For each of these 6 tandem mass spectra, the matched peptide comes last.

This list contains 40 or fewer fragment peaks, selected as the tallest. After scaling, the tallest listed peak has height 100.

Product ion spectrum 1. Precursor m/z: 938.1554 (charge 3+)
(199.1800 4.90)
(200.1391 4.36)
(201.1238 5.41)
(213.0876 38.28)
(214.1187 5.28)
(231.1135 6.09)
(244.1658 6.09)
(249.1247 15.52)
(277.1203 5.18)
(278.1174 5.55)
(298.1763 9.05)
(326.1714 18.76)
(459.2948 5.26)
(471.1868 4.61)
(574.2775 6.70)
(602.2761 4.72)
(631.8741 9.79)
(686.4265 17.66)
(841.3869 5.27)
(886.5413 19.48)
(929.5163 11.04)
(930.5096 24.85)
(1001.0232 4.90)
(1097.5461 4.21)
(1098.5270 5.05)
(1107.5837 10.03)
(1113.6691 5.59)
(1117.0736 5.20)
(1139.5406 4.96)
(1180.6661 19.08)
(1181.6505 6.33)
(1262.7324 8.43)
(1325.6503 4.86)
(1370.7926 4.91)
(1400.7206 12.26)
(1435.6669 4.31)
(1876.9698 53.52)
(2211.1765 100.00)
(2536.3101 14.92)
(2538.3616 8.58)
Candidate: EFPDIPIGYSGHESGINITVGAVALGAK
How sure: 0.90
Calculated mass: 2811.4443 Da
Error: +0.0 ppm
Bonds covered: 8 of 27
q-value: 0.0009
Peak annotations:
(199.1800 4.90) (n/a)
(200.1391 4.36) (y2-H2O)
(201.1238 5.41) (y2-NH3)
(213.0876 38.28) (internal-PD)
(214.1187 5.28) (n/a)
(231.1135 6.09) (n/a)
(244.1658 6.09) (n/a)
(249.1247 15.52) (a2)
(277.1203 5.18) (b2)
(278.1174 5.55) (n/a)
(298.1763 9.05) (n/a)
(326.1714 18.76) (internal-PDI)
(459.2948 5.26) (y5)
(471.1868 4.61) (b4-H2O)
(574.2775 6.70) (n/a)
(602.2761 4.72) (b5)
(631.8741 9.79) (n/a)
(686.4265 17.66) (y8)
(841.3869 5.27) (b16-H2O²⁺)
(886.5413 19.48) (y10)
(929.5163 11.04) (n/a)
(930.5096 24.85) (n/a)
(1001.0232 4.90) (y21²⁺)
(1097.5461 4.21) (n/a)
(1098.5270 5.05) (n/a)
(1107.5837 10.03) (n/a)
(1113.6691 5.59) (y12)
(1117.0736 5.20) (n/a)
(1139.5406 4.96) (n/a)
(1180.6661 19.08) (n/a)
(1181.6505 6.33) (n/a)
(1262.7324 8.43) (n/a)
(1325.6503 4.86) (n/a)
(1370.7926 4.91) (y15)
(1400.7206 12.26) (n/a)
(1435.6669 4.31) (n/a)
(1876.9698 53.52) (n/a)
(2211.1765 100.00) (y23)
(2536.3101 14.92) (y26)
(2538.3616 8.58) (n/a)

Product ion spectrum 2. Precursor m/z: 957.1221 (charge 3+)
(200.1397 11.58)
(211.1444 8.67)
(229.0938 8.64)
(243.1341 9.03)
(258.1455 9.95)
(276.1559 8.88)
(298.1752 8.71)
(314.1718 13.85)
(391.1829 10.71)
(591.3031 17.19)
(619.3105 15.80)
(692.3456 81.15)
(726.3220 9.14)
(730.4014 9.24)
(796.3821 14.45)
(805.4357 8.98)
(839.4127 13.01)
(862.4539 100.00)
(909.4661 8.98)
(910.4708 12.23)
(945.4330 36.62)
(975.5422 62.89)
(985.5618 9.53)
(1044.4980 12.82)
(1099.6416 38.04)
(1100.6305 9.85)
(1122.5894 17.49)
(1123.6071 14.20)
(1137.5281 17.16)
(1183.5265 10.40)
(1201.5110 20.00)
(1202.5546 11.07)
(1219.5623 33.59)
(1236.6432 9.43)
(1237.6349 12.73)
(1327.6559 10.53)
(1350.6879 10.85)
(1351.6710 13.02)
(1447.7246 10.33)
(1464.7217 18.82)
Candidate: AIEYDEDGVNIWNNNFLGITSLDEK
How sure: 0.99
Calculated mass: 2868.3454 Da
Error: -0.3 ppm
Bonds covered: 13 of 24
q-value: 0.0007
Peak annotations:
(200.1397 11.58) (n/a)
(211.1444 8.67) (n/a)
(229.0938 8.64) (internal-NN)
(243.1341 9.03) (internal-IE)
(258.1455 9.95) (y2-H2O)
(276.1559 8.88) (y2)
(298.1752 8.71) (n/a)
(314.1718 13.85) (b3)
(391.1829 10.71) (y3)
(591.3031 17.19) (y5)
(619.3105 15.80) (n/a)
(692.3456 81.15) (y6)
(726.3220 9.14) (n/a)
(730.4014 9.24) (n/a)
(796.3821 14.45) (n/a)
(805.4357 8.98) (y7)
(839.4127 13.01) (n/a)
(862.4539 100.00) (y8)
(909.4661 8.98) (n/a)
(910.4708 12.23) (n/a)
(945.4330 36.62) (n/a)
(975.5422 62.89) (y9)
(985.5618 9.53) (n/a)
(1044.4980 12.82) (n/a)
(1099.6416 38.04) (n/a)
(1100.6305 9.85) (n/a)
(1122.5894 17.49) (y10)
(1123.6071 14.20) (n/a)
(1137.5281 17.16) (n/a)
(1183.5265 10.40) (n/a)
(1201.5110 20.00) (n/a)
(1202.5546 11.07) (n/a)
(1219.5623 33.59) (b11)
(1236.6432 9.43) (y11)
(1237.6349 12.73) (n/a)
(1327.6559 10.53) (n/a)
(1350.6879 10.85) (y12)
(1351.6710 13.02) (n/a)
(1447.7246 10.33) (y13-NH3)
(1464.7217 18.82) (y13)

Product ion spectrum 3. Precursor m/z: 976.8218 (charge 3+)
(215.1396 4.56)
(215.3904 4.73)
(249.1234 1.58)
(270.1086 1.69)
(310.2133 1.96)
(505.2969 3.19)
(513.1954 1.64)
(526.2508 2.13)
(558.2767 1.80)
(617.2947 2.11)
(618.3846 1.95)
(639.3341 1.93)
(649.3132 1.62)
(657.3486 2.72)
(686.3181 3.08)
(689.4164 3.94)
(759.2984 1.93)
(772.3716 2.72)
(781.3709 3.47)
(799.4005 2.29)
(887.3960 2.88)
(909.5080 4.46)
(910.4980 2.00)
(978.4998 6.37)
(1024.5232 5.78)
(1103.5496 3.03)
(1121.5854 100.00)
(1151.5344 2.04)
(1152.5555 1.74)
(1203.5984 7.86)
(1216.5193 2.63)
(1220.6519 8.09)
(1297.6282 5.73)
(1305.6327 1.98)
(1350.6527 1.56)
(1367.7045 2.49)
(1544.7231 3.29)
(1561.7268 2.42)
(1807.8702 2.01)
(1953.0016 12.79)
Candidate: LTIDDVKPGDAGDYTFVPDGYALSISAK
How sure: 0.90
Calculated mass: 2927.4440 Da
Error: -0.2 ppm
Bonds covered: 12 of 27
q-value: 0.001
Peak annotations:
(215.1396 4.56) (b2)
(215.3904 4.73) (n/a)
(249.1234 1.58) (internal-TF)
(270.1086 1.69) (internal-PGD)
(310.2133 1.96) (b3-H2O)
(505.2969 3.19) (y5)
(513.1954 1.64) (internal-PGDAGD)
(526.2508 2.13) (n/a)
(558.2767 1.80) (b5)
(617.2947 2.11) (internal-PDGYAL)
(618.3846 1.95) (y6)
(639.3341 1.93) (b6-H2O)
(649.3132 1.62) (b13²⁺)
(657.3486 2.72) (b6)
(686.3181 3.08) (n/a)
(689.4164 3.94) (y7)
(759.2984 1.93) (n/a)
(772.3716 2.72) (b15-H2O²⁺)
(781.3709 3.47) (b15²⁺)
(799.4005 2.29) (n/a)
(887.3960 2.88) (n/a)
(909.5080 4.46) (y9)
(910.4980 2.00) (n/a)
(978.4998 6.37) (n/a)
(1024.5232 5.78) (y10)
(1103.5496 3.03) (n/a)
(1121.5854 100.00) (y11)
(1151.5344 2.04) (n/a)
(1152.5555 1.74) (n/a)
(1203.5984 7.86) (b23-H2O²⁺)
(1216.5193 2.63) (n/a)
(1220.6519 8.09) (y12)
(1297.6282 5.73) (b13)
(1305.6327 1.98) (n/a)
(1350.6527 1.56) (n/a)
(1367.7045 2.49) (y13)
(1544.7231 3.29) (b15-NH3)
(1561.7268 2.42) (b15)
(1807.8702 2.01) (b17)
(1953.0016 12.79) (n/a)

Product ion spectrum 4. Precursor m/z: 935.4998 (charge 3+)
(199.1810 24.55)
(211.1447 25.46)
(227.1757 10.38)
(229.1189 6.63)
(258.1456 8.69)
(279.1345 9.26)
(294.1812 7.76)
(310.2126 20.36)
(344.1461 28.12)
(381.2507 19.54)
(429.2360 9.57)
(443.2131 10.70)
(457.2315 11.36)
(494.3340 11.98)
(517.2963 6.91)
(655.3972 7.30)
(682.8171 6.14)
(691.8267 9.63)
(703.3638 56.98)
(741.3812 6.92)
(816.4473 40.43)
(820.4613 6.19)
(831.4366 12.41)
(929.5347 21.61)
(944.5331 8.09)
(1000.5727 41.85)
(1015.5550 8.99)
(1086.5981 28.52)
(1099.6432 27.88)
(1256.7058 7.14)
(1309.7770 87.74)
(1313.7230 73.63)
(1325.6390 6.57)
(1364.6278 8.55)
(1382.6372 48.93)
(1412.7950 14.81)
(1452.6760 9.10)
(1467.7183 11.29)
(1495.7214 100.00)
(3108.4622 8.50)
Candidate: LLSQLQHC(+57.02)EDTGIPLVAILGEQELK
How sure: 0.90
Calculated mass: 2803.4790 Da
Error: -0.5 ppm
Bonds covered: 11 of 24
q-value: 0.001
Peak annotations:
(199.1810 24.55) (a2)
(211.1447 25.46) (internal-IP)
(227.1757 10.38) (b2)
(229.1189 6.63) (n/a)
(258.1456 8.69) (n/a)
(279.1345 9.26) (n/a)
(294.1812 7.76) (n/a)
(310.2126 20.36) (internal-PLV)
(344.1461 28.12) (n/a)
(381.2507 19.54) (internal-GIPL)
(429.2360 9.57) (n/a)
(443.2131 10.70) (n/a)
(457.2315 11.36) (n/a)
(494.3340 11.98) (internal-PLVAI)
(517.2963 6.91) (y4)
(655.3972 7.30) (y12²⁺)
(682.8171 6.14) (b12-H2O²⁺)
(691.8267 9.63) (b12²⁺)
(703.3638 56.98) (y6)
(741.3812 6.92) (n/a)
(816.4473 40.43) (y7)
(820.4613 6.19) (b7)
(831.4366 12.41) (n/a)
(929.5347 21.61) (y8)
(944.5331 8.09) (n/a)
(1000.5727 41.85) (y9)
(1015.5550 8.99) (n/a)
(1086.5981 28.52) (n/a)
(1099.6432 27.88) (y10)
(1256.7058 7.14) (n/a)
(1309.7770 87.74) (y12)
(1313.7230 73.63) (n/a)
(1325.6390 6.57) (b11)
(1364.6278 8.55) (b12-H2O)
(1382.6372 48.93) (b12)
(1412.7950 14.81) (n/a)
(1452.6760 9.10) (n/a)
(1467.7183 11.29) (n/a)
(1495.7214 100.00) (b13)
(3108.4622 8.50) (n/a)

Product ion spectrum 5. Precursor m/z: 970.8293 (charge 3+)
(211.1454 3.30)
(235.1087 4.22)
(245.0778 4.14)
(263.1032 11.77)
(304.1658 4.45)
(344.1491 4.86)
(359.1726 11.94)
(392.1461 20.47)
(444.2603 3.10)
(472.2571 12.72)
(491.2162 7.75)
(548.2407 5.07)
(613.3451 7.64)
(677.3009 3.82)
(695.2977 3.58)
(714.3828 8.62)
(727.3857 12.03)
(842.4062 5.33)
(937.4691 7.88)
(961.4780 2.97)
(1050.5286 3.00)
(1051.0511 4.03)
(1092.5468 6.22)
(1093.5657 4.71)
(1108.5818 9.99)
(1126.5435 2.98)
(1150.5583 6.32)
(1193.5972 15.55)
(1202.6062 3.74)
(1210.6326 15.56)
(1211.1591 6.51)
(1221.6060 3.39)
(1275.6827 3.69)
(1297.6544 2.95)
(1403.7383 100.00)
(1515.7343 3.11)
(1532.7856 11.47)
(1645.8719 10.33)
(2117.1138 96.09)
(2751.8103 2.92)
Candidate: FDEVGFVPFNILEPITHIDNPVQNR
How sure: 0.99
Calculated mass: 2909.4712 Da
Error: -1.8 ppm
Bonds covered: 14 of 24
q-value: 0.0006
Peak annotations:
(211.1454 3.30) (internal-PI)
(235.1087 4.22) (a2)
(245.0778 4.14) (internal-DE)
(263.1032 11.77) (b2)
(304.1658 4.45) (internal-VGF)
(344.1491 4.86) (n/a)
(359.1726 11.94) (internal-PFN)
(392.1461 20.47) (b3)
(444.2603 3.10) (n/a)
(472.2571 12.72) (internal-PFNI)
(491.2162 7.75) (b4)
(548.2407 5.07) (b5)
(613.3451 7.64) (y5)
(677.3009 3.82) (b6-H2O)
(695.2977 3.58) (b6)
(714.3828 8.62) (internal-PFNILE)
(727.3857 12.03) (y6)
(842.4062 5.33) (y7)
(937.4691 7.88) (y8-H2O)
(961.4780 2.97) (n/a)
(1050.5286 3.00) (y18-NH3²⁺)
(1051.0511 4.03) (n/a)
(1092.5468 6.22) (y9)
(1093.5657 4.71) (n/a)
(1108.5818 9.99) (y19²⁺)
(1126.5435 2.98) (n/a)
(1150.5583 6.32) (n/a)
(1193.5972 15.55) (y10)
(1202.6062 3.74) (n/a)
(1210.6326 15.56) (y21²⁺)
(1211.1591 6.51) (n/a)
(1221.6060 3.39) (n/a)
(1275.6827 3.69) (n/a)
(1297.6544 2.95) (n/a)
(1403.7383 100.00) (y12)
(1515.7343 3.11) (y13-NH3)
(1532.7856 11.47) (y13)
(1645.8719 10.33) (y14)
(2117.1138 96.09) (y18)
(2751.8103 2.92) (n/a)

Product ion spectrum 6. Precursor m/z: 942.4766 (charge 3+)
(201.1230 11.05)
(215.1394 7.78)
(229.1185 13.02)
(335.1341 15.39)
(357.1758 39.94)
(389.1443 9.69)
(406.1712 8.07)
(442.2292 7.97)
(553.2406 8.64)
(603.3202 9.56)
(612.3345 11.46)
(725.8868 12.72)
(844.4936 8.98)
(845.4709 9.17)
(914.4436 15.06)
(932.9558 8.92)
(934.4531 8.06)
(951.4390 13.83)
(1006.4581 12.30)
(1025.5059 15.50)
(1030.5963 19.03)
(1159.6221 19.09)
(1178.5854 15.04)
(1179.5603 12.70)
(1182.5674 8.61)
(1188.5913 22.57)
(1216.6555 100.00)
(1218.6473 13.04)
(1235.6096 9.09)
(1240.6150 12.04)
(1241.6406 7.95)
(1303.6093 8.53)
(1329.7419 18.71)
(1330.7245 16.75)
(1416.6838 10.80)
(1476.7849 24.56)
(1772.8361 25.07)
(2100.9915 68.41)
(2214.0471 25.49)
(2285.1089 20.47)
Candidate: VEQIAAIAQELNELDYHDVASVNQR
How sure: 0.99
Calculated mass: 2824.3992 Da
Error: +3.1 ppm
Bonds covered: 13 of 24
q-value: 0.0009
Peak annotations:
(201.1230 11.05) (a2)
(215.1394 7.78) (n/a)
(229.1185 13.02) (b2)
(335.1341 15.39) (n/a)
(357.1758 39.94) (b3)
(389.1443 9.69) (n/a)
(406.1712 8.07) (n/a)
(442.2292 7.97) (internal-EQIA)
(553.2406 8.64) (n/a)
(603.3202 9.56) (y5)
(612.3345 11.46) (b6)
(725.8868 12.72) (n/a)
(844.4936 8.98) (n/a)
(845.4709 9.17) (n/a)
(914.4436 15.06) (n/a)
(932.9558 8.92) (n/a)
(934.4531 8.06) (n/a)
(951.4390 13.83) (y16²⁺)
(1006.4581 12.30) (y17-H2O²⁺)
(1025.5059 15.50) (y9)
(1030.5963 19.03) (n/a)
(1159.6221 19.09) (n/a)
(1178.5854 15.04) (y21²⁺)
(1179.5603 12.70) (n/a)
(1182.5674 8.61) (n/a)
(1188.5913 22.57) (y10)
(1216.6555 100.00) (n/a)
(1218.6473 13.04) (n/a)
(1235.6096 9.09) (n/a)
(1240.6150 12.04) (n/a)
(1241.6406 7.95) (n/a)
(1303.6093 8.53) (y11)
(1329.7419 18.71) (n/a)
(1330.7245 16.75) (n/a)
(1416.6838 10.80) (y12)
(1476.7849 24.56) (n/a)
(1772.8361 25.07) (y15)
(2100.9915 68.41) (y18)
(2214.0471 25.49) (y19)
(2285.1089 20.47) (y20)

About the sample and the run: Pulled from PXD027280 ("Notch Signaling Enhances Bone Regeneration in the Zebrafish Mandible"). The sample was obtained from Danio rerio. Homogenized mandible tissue protein (200 µg) digested by FASP with LysC and trypsin, C18 desalted; nanoUPLC 180 min reversed-phase gradient on Q Exactive HF, positive ESI, Top15 data-dependent HCD. The digest was prepared with trypsin. Note that the instrument was Q Exactive HF. Fragments with a clear isotope pattern were recalculated as singly charged ions.